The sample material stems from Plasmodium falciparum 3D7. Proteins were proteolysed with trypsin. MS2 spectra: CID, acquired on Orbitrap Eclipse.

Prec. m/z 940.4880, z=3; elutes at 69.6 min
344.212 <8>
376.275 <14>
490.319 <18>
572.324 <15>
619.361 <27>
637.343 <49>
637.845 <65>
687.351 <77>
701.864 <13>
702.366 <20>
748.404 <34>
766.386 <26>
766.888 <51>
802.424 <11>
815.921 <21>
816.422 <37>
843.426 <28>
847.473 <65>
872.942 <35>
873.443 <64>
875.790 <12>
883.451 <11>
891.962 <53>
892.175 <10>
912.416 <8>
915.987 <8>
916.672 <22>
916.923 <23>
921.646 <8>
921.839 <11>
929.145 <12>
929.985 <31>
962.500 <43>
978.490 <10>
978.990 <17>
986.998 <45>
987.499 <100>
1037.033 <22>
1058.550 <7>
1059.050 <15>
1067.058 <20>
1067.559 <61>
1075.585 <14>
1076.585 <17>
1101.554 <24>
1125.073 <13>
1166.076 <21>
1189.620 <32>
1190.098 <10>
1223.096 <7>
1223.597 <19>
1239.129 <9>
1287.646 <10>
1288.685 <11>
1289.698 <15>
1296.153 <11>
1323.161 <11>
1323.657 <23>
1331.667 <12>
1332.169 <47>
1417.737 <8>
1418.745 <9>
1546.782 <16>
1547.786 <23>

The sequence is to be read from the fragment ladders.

With m/z 940.4880 and charge 3+, the precursor has a neutral mass of 2818.442 Da.

y ions in order from the C-terminus, measured from water plus a proton (19.018):
y1 376.275: +357.257 = K(+229.16)
y2 490.319: +114.044 = N
y3 619.361: +129.042 = E
y4 748.404: +129.043 = E
y5 847.473: +99.069 = V
y6 962.500: +115.027 = D
y7 1075.585: +113.085 = L/I
y8 1189.620: +114.035 = N
y9 1288.685: +99.065 = V
y10 1417.737: +129.052 = E
y11 1546.782: +129.045 = E
MH+ exceeds the last y ion by 1272.67, corresponding to an unresolved gap

b ladder (N-terminus first), start = proton (1.007):
b1 344.212: +343.205 = N with the terminal +229.16
b3 572.324: +228.112 = possibly D + L/I, or E + V, or M + P (order not shown)
b4 687.351: +115.027 = D

The complement of y 1546.782 lies 586.32 from b 687.351: an unresolved gap

Together the steps give [TMT6plex]-N[228.112]D[586.32]EEVNLDVEENK[TMT6plex], with each open stretch written as its mass. L is written for L/I.

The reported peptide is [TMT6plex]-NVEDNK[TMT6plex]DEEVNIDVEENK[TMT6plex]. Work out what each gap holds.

Gap 228.112 -> VE (228.111)
Gap 586.32 -> NK[TMT6plex]D (586.328)
Whole peptide: calculated 2818.444 Da, measured 2818.442.

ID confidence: 0.99
Fragment matches: 344.212 = b1, 376.275 = y1, 490.319 = y2, 572.324 = b3, 619.361 = y3, 637.343 = b7^2, 637.845 = b7^2 iso1, 687.351 = b4, 701.864 = b8^2, 702.366 = int DNK[TMT6plex]D, 748.404 = y4, 766.386 = b9^2, 815.921 = b10^2, 816.422 = b10^2 iso1, 847.473 = y5, 872.942 = b11^2, 873.443 = b11^2 iso1, 962.500 = y6, 978.490 = b13-NH3^2, 978.990 = b13-NH3^2 iso1, 986.998 = b13^2, 987.499 = b13^2 iso1, 1058.550 = y7-NH3, 1067.058 = y14^2, 1075.585 = y7, 1076.585 = y7 iso1, 1189.620 = y8, 1288.685 = y9, 1289.698 = y9 iso1, 1417.737 = y10, 1418.745 = y10 iso1, 1546.782 = y11, 1547.786 = y11 iso1